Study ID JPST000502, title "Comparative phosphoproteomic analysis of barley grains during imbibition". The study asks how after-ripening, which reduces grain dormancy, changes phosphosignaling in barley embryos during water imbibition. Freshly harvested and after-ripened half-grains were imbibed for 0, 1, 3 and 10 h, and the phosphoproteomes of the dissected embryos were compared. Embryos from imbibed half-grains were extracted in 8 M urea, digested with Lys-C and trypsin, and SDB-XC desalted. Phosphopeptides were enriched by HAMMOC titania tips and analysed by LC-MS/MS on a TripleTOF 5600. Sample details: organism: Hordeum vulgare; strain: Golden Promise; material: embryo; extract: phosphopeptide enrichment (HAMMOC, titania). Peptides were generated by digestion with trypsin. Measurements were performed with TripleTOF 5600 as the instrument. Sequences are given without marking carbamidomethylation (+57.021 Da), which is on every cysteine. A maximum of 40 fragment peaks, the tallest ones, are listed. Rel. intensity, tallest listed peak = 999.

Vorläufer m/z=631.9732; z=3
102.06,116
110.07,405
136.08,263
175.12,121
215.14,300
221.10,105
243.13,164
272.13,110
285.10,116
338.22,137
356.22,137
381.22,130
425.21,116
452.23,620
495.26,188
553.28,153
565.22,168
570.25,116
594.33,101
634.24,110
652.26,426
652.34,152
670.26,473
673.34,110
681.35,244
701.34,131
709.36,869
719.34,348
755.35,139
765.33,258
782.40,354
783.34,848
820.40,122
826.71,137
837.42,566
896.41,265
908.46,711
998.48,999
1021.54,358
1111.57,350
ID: HM(ox)GPGSSIIN(deam)TTSVNAYK (0.80); alternatively another sequence or form (0.20)
Neutral mass: 1892.898 Da
Annotated peaks:
mz,ion
110.07,imm(H)
136.08,imm(Y)
221.10,b2-CH4SO
285.10,b2
495.26,y4
565.22,b6-H2O
594.33,y5
652.26,b7-H2O
670.26,b7
681.35,y6
719.34,b8-CH4SO
755.35,a8
765.33,b8-H2O
782.40,y7
783.34,b8
896.41,b9
998.48,y9
1111.57,y10